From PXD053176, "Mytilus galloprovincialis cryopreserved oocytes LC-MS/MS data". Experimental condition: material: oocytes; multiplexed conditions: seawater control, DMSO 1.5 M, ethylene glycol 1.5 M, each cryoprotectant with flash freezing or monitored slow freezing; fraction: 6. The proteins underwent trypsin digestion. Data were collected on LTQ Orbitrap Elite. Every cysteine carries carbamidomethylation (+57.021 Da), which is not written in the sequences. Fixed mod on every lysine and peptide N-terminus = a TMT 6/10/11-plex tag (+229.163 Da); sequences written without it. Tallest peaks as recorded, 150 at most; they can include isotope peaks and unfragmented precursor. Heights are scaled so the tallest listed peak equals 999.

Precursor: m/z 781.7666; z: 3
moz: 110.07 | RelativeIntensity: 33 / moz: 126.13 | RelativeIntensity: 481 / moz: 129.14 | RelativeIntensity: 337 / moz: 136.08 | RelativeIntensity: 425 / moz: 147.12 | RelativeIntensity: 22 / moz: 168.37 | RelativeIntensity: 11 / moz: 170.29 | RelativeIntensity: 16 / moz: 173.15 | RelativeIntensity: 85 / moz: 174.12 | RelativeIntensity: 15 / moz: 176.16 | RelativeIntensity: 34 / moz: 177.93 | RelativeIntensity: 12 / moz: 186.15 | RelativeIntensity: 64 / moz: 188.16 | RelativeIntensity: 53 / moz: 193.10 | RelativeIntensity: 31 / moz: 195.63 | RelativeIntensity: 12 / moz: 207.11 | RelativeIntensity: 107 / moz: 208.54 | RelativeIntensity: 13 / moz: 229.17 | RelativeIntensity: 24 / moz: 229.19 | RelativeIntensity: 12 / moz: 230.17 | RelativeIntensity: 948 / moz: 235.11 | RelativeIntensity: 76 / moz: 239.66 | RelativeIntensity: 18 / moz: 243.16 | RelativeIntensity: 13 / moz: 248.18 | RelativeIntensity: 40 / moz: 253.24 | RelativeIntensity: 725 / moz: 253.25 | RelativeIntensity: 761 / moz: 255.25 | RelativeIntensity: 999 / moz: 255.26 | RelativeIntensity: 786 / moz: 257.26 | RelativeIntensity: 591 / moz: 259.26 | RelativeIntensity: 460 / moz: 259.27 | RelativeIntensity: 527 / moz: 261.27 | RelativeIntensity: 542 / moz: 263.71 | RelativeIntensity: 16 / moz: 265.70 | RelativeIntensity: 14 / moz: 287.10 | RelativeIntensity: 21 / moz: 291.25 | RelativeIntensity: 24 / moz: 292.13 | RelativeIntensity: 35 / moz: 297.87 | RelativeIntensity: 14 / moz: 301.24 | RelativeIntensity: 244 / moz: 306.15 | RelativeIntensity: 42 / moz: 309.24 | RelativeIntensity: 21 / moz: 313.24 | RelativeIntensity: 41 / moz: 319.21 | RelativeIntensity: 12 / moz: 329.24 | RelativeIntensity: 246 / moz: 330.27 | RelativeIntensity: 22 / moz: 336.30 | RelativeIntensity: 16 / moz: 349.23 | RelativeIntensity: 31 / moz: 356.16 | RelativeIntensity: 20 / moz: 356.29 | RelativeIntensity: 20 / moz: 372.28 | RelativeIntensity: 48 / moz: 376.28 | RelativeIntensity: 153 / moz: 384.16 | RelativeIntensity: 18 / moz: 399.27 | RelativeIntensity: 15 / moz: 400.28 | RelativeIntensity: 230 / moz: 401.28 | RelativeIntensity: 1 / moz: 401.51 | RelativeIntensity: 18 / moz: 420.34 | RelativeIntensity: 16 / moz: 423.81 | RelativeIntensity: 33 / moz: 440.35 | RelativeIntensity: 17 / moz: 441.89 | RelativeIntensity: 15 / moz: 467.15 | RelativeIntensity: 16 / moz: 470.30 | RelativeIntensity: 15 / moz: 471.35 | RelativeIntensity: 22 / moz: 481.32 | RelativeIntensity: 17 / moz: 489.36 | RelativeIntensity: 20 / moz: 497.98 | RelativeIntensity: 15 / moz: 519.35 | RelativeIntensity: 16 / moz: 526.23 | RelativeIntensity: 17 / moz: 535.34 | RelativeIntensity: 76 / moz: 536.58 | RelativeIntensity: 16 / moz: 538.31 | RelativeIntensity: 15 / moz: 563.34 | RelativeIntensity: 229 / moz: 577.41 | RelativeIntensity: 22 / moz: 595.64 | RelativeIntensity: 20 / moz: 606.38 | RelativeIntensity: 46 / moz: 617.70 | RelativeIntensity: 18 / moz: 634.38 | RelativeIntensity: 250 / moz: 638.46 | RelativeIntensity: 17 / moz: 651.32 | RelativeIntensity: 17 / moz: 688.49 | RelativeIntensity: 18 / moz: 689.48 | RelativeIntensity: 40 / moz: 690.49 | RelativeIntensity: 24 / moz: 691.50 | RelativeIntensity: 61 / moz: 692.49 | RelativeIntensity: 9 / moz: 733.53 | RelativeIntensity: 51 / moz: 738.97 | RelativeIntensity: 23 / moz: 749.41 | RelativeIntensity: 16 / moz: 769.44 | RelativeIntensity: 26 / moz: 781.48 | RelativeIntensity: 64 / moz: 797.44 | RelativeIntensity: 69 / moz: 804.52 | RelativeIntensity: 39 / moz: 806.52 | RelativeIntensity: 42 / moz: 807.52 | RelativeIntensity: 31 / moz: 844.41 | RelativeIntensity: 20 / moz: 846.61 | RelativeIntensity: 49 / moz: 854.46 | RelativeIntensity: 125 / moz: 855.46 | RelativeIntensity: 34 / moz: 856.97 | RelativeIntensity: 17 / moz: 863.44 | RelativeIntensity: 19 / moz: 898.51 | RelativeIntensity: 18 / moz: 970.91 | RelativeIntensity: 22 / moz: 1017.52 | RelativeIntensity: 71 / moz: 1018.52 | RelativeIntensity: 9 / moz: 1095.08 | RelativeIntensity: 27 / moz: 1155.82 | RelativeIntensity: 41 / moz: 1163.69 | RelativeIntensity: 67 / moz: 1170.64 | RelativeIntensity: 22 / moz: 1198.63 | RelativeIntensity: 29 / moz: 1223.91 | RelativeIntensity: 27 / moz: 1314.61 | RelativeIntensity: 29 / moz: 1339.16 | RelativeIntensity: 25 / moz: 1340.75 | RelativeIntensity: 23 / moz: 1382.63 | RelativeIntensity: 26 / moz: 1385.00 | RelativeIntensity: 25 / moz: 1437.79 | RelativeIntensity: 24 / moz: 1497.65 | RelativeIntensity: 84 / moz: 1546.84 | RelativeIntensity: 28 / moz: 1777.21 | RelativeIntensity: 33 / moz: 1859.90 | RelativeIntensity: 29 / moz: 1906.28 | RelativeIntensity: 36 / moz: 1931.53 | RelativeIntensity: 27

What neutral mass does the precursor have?
It comes to 2342.278 Da, via (m/z − 1.00728) × 3.

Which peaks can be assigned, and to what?
  126.13 tag reporter
  129.14 tag reporter
  136.08 imm Y
  230.17 whole tag
  292.13 AYG internal
  301.24 a1
  306.15 AYA internal
  329.24 b1
  372.28 a2
  376.28 y1
  384.16 YGY internal
  400.28 b2
  401.28 b2 M+1
  423.81 y3^2+
  481.32 y4^2+
  535.34 a3
  563.34 b3
  606.38 a4
  634.38 b4
  733.53 y2
  769.44 a5
  797.44 b5
  846.61 y3
  854.46 b6
  855.46 b6 M+1
  1017.52 b7
  1018.52 b7 M+1
  1163.69 y6
  1382.63 b10
  1497.65 b11
  1546.84 y9

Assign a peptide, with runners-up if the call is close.
VAYAYGYYSDDLKK
Reliability: 0.99

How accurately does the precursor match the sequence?
Expected m/z 781.7662; deviation +0.5 ppm.

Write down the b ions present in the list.
b1, b2, b3, b4, b5, b6, b7, b10 and b11.